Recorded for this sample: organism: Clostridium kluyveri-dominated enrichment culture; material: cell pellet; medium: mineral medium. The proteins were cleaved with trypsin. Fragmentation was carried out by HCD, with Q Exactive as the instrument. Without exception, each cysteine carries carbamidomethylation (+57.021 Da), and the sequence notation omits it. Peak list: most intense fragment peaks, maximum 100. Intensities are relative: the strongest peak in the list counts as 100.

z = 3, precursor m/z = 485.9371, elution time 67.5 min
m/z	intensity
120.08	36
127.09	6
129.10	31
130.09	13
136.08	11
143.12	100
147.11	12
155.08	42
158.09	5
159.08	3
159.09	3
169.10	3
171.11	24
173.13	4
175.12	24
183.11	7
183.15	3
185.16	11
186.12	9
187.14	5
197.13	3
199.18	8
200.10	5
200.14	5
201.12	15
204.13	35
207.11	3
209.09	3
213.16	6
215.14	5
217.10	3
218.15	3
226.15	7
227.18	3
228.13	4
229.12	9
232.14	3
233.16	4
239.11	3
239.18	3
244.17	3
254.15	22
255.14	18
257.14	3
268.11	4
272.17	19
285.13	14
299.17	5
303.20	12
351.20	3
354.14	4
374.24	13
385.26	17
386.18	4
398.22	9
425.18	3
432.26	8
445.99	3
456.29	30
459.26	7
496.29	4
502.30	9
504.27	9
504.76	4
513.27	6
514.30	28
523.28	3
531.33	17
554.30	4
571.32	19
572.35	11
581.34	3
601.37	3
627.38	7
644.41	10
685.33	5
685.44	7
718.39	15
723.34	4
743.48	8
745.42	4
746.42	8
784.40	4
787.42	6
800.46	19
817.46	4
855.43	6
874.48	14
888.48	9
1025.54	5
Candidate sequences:
1. GILFHTDAVQAVGK: high, 99%
Theoretical neutral mass: 1454.7882 Da
Precursor error: +0.9 ppm
What each peak is: imm(F) (120.08); y1-H2O (129.10); y1-NH3 (130.09); a2 (143.12); y1 (147.11); b2 (171.11); y2-H2O (186.12); y2 (204.13); AVG internal (228.13); AVQ internal (299.17); y3 (303.20); HTD internal (354.14); y4 (374.24); FHT internal (386.18); LFH internal (398.22); HTDA internal (425.18); y5 (502.30); y10-H2O^2+ (504.27); y10-NH3^2+ (504.76); y10^2+ (513.27); y6 (601.37); b7 (784.40); y8 (787.42); b8 (855.43); y9 (888.48); y10 (1025.54)